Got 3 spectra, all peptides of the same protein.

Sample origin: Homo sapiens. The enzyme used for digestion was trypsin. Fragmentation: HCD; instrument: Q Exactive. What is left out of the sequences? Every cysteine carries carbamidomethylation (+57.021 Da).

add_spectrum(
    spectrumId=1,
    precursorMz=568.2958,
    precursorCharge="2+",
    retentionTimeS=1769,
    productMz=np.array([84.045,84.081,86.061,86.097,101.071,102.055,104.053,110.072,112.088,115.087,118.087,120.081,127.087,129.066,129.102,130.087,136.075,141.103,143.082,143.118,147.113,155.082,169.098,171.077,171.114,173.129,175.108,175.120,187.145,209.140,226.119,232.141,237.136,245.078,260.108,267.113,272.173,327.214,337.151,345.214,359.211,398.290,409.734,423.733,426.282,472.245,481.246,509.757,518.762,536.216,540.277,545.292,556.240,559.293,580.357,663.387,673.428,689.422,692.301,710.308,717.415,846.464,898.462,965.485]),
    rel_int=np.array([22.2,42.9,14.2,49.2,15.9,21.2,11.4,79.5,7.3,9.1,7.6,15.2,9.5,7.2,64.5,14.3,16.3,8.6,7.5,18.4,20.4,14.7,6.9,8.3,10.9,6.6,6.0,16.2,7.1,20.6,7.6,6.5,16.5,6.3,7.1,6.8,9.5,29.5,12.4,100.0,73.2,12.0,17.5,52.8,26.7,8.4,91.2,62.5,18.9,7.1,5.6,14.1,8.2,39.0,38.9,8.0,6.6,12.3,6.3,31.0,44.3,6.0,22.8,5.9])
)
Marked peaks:
| m/z | ion |
|---|---|
| 118.087 | y1+ +V |
| 175.108 | y2+ +G |
| 556.240 | y5+ +HED |
| 710.308 | y7+ +PG |
| 965.485 | y9+ +RV |
| 171.114 | b2+ +AV |
| 327.214 | b3+ +R |
| 426.282 | b4+ +V |
| 580.357 | b6+ +PG |
| 717.415 | b7+ +H |
| 359.211 | b7++ |
| 846.464 | b8+ +E |
| 423.733 | b8++ |
| 481.246 | b9++ +D |
| 509.757 | b10++ +G |
| 692.301 | y7-H2O+ |
| 472.245 | b9-H2O++ |
| 143.118 | a2+ |
| 398.290 | a4+ |
| 689.422 | a7+ |
| 559.293 | parent-H2O++ |
| 127.087 | internal-PG-CO |
| 155.082 | internal-PG |
| 245.078 | internal-ED |
| 84.045 | imm(E-H2O) |
| 102.055 | imm(E) |
| 110.072 | imm(H) |
| 112.088 | imm(R-NH3) |
Top candidate: AVRVPGHEDGV
How sure: 99%

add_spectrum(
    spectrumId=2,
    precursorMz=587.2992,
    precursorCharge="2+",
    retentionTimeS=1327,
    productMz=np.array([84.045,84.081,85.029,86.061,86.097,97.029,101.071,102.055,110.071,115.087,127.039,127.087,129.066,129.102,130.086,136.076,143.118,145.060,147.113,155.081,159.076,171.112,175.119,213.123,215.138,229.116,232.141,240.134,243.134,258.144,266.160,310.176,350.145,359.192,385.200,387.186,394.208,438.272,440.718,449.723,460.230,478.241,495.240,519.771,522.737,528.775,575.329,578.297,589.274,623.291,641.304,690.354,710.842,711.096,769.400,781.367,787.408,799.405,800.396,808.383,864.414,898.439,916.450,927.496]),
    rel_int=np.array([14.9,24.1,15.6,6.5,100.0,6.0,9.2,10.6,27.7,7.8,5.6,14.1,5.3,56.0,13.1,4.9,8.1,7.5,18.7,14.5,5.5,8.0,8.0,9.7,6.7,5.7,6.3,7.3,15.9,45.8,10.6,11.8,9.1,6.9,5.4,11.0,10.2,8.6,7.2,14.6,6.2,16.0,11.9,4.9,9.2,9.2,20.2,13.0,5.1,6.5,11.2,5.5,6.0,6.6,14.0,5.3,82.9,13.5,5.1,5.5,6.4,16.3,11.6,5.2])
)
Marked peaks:
| m/z | ion |
|---|---|
| 147.113 | y1+ +K |
| 310.176 | y2+ +Y |
| 438.272 | y3+ +K |
| 575.329 | y4+ +H |
| 690.354 | y5+ +D |
| 787.408 | y6+ +P |
| 394.208 | y6++ |
| 916.450 | y7+ +E |
| 145.060 | b2+ +SG |
| 258.144 | b3+ +L |
| 387.186 | b4+ +E |
| 864.414 | b8+ |
| 129.102 | y1-H2O+ |
| 130.086 | y1-NH3+ |
| 769.400 | y6-H2O+ |
| 385.200 | y6-H2O++ |
| 898.439 | y7-H2O+ |
| 449.723 | y7-H2O++ |
| 240.134 | b3-H2O+ |
| 359.192 | a4+ |
| 578.297 | parent-H2O++ |
| 143.118 | internal-GL-CO |
| 171.112 | internal-GL |
| 215.138 | internal-LE-CO |
| 243.134 | internal-LE |
| 266.160 | internal-HK |
| 350.145 | internal-PDH |
| 478.241 | internal-PDHK |
| 641.304 | internal-PDHKY |
| 84.045 | imm(E-H2O) |
| 84.081 | imm(K-NH3) |
| 86.097 | imm(L/I) |
| 102.055 | imm(E) |
| 110.071 | imm(H) |
| 136.076 | imm(Y) |
Top candidate: SGLEPDHKYK
How sure: 99%

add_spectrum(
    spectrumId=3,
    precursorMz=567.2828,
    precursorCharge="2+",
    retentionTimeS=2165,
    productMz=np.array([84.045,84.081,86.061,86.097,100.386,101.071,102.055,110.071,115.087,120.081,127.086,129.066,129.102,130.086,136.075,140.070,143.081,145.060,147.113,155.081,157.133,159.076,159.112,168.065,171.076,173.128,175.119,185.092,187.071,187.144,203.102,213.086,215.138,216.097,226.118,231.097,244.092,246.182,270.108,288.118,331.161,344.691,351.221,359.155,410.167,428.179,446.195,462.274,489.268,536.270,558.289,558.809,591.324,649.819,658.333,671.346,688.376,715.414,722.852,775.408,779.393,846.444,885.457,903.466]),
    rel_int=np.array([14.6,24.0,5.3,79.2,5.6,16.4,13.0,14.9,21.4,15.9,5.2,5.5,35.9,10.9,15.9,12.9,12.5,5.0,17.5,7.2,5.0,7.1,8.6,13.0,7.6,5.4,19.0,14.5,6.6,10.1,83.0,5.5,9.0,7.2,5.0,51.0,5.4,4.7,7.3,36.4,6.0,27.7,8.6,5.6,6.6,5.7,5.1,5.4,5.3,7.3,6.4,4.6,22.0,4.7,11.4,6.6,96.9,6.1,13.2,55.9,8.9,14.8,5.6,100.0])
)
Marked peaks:
| m/z | ion |
|---|---|
| 175.119 | y1+ +R |
| 591.324 | y5+ |
| 688.376 | y6+ +P |
| 344.691 | y6++ |
| 775.408 | y7+ +S |
| 846.444 | y8+ +A |
| 903.466 | y9+ +G |
| 231.097 | b2+ +TE |
| 288.118 | b3+ +G |
| 359.155 | b4+ +A |
| 671.346 | y6-NH3+ |
| 885.457 | y9-H2O+ |
| 213.086 | b2-H2O+ |
| 270.108 | b3-H2O+ |
| 428.179 | b5-H2O+ |
| 203.102 | a2+ |
| 331.161 | a4+ |
| 101.071 | internal-GA-CO |
| 129.066 | internal-GA |
| 159.076 | internal-AS |
| 185.092 | internal-SP |
| 187.071 | internal-EG |
| 216.097 | internal-GAS |
| 84.045 | imm(E-H2O) |
| 102.055 | imm(E) |
| 120.081 | imm(F) |
Top candidate: TEGASPPFTAR
How sure: 99%

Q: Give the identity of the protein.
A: Tenascin-X (TNXB, P22105).